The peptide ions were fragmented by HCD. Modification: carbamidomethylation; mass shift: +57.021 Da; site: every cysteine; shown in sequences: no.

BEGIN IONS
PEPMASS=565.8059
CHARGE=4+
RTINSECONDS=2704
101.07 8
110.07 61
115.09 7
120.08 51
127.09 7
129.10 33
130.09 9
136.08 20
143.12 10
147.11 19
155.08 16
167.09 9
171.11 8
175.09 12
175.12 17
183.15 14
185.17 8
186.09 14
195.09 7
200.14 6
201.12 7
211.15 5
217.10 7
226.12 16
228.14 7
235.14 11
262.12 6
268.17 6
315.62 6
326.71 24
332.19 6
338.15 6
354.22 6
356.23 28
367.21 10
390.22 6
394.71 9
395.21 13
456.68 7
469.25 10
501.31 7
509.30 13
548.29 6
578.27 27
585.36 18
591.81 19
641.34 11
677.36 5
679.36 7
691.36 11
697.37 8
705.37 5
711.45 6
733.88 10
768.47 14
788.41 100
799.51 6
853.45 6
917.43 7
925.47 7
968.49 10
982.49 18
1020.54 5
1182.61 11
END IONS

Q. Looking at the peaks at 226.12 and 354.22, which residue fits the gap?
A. Gap of 128.10 observed, consistent with residue mass 128.09 for lysine (K).

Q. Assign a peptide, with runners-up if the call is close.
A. PQKVNINGGAVSLGHPIGMSGAR, confident, 99%

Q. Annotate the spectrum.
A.
Imm-Q	101.07
Imm-H	110.07
y1	175.12
internal-GGA	186.09
b2	226.12
internal-GAV	228.14
internal-PIG	268.17
b6-NH3++	332.19
b3	354.22
y8++	394.71
internal-SLGH	395.21
y11++	548.29
y6	578.27
y12++	591.81
y13++	641.34
y7	691.36
y15++	705.37
y16++	733.88
y8	788.41
y9	925.47
y10	982.49
y12	1182.61